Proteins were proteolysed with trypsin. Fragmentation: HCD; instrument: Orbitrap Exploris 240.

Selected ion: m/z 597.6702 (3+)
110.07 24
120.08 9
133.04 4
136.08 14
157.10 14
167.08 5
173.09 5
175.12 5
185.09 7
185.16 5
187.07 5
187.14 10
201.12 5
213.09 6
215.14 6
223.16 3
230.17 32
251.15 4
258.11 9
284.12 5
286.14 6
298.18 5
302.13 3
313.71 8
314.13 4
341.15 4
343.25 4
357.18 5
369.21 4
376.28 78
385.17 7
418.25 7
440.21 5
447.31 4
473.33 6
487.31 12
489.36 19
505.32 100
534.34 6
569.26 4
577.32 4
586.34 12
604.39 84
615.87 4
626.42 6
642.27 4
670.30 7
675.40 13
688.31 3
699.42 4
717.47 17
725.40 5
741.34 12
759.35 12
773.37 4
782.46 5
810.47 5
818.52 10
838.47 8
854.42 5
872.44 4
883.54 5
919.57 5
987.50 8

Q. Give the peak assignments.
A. {"y(1)": 376.28, "y(2)": 505.32, "y(3)": 604.39, "y(4)": 717.47, "y(5)": 818.52, "y(6)": 919.57, "b(2)": 157.10, "b(3)": 286.14, "b(4)": 357.18, "b(7)": 688.31, "b(8)": 759.35, "b(9)": 872.44, "y(2)-H2O": 487.31, "b(5)-H2O": 440.21, "b(6)-H2O": 569.26, "b(7)-H2O": 670.30, "b(8)-H2O": 741.34, "b(9)-H2O": 854.42, "int. AT": 173.09, "int. GE": 187.07, "int. LT-CO": 187.14, "int. LT": 215.14, "int. GEA": 258.11, "int. EAT-H2O": 284.12, "int. EAT": 302.13, "tag ion": 230.17}

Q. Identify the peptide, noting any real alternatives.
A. VGEATETALTTLVEK(+229.16)
Match probability: 99%